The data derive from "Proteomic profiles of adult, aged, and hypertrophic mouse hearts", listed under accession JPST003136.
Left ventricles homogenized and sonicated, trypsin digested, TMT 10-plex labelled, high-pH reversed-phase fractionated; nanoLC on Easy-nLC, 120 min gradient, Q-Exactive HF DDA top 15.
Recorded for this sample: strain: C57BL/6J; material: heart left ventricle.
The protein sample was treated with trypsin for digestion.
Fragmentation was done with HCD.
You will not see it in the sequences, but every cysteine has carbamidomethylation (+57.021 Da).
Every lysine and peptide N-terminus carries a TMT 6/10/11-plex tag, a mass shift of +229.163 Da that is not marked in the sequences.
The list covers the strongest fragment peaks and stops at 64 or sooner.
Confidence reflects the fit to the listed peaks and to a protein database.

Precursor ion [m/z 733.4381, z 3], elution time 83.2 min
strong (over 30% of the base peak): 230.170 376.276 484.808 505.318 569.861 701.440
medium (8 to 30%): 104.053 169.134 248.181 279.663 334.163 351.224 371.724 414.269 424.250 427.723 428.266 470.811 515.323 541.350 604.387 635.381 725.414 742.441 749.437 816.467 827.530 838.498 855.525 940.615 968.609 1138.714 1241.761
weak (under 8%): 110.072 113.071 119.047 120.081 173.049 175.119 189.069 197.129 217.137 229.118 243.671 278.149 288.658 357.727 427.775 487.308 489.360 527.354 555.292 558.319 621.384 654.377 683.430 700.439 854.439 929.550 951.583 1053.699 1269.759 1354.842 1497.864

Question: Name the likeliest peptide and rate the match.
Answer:
- GRDLAILLGMLDPVEK | high, 99%

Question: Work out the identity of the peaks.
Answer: y1 376.276, y2 505.318, y3 604.387, y4 701.440, y4 2+ 351.224, y5 816.467, y6 929.550, b3 558.319, b3 2+ 279.663, b5 742.441, b5 2+ 371.724, b6 855.525, b6 2+ 428.266, b7 968.609, b7 2+ 484.808, b8 2+ 541.350, b9 1138.714, b9 2+ 569.861, b10 1269.759, b10 2+ 635.381, b12 1497.864, b12 2+ 749.437, y2-H2O 487.308, y4-H2O 683.430, b4-NH3 654.377, b5-NH3 725.414, b6-NH3 838.498, b7-NH3 951.583, a6 827.530, a7 940.615, a10 1241.761, int(PV-CO) 169.134, int(GM) 189.069, int(PV) 197.129, int(DL) 229.118, immonium M 104.053, intact tag 230.170

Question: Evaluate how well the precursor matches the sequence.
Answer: Calculated m/z 733.4376 implies an error of +0.7 ppm.